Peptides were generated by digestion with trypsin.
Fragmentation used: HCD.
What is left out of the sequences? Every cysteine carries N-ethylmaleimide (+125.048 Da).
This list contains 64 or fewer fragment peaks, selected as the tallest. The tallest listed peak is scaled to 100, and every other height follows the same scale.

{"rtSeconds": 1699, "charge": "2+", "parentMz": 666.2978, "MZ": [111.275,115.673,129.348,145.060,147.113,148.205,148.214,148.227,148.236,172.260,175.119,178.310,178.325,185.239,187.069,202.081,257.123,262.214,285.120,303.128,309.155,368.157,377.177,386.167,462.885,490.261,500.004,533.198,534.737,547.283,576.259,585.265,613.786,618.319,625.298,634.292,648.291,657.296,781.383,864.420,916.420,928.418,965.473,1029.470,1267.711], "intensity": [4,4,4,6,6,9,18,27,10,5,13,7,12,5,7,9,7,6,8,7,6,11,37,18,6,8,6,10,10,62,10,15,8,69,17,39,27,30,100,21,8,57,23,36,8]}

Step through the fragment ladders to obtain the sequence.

Charge 2+ and m/z 666.2978 put the neutral mass of the precursor at 1330.581 Da.

y ladder, read from the C-terminal end, beginning with water plus a proton (19.018):
y1 175.119: +156.101 = R
y3 377.177: +202.058 = a gap, perhaps A + M, or D + S
y4 490.261: +113.084 = L/I
y5 547.283: +57.022 = G
y6 618.319: +71.036 = A
y7 781.383: +163.064 = Y
y8 928.418: +147.035 = M(+15.99)
y9 1029.470: +101.052 = T
Last y ion to whole peptide (MH+): 302.12 = an unread stretch

b ions in order from the N-terminus, measured from a proton (1.007):
b2 145.060: +144.053 = a gap, perhaps G + S
b3 202.081: +57.021 = G
b4 303.128: +101.047 = T

What the steps support is <144.053>GTTM[Oxidation]YAGL<202.058>R; they leave the rest open. I and L are not distinguished.

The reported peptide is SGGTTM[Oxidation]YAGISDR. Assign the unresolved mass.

144.053 Da is SG, whose residues add up to 144.053.
202.058 Da is SD, whose residues add up to 202.059.
Its calculated mass is 1330.582 Da, and the precursor gives 1330.581.

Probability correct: 0.99
Annotated peaks: b2 (145.060), y1 (175.119), b3 (202.081), b4-H2O (285.120), b4 (303.128), y3 (377.177), b5-H2O (386.167), y4 (490.261), b6-H2O (533.198), y5 (547.283), y11-H2O++ (585.265), y6 (618.319), prec-H2O++ (657.296), y7 (781.383), y8-CH4SO (864.420), y8 (928.418), y9-CH4SO (965.473), y9 (1029.470)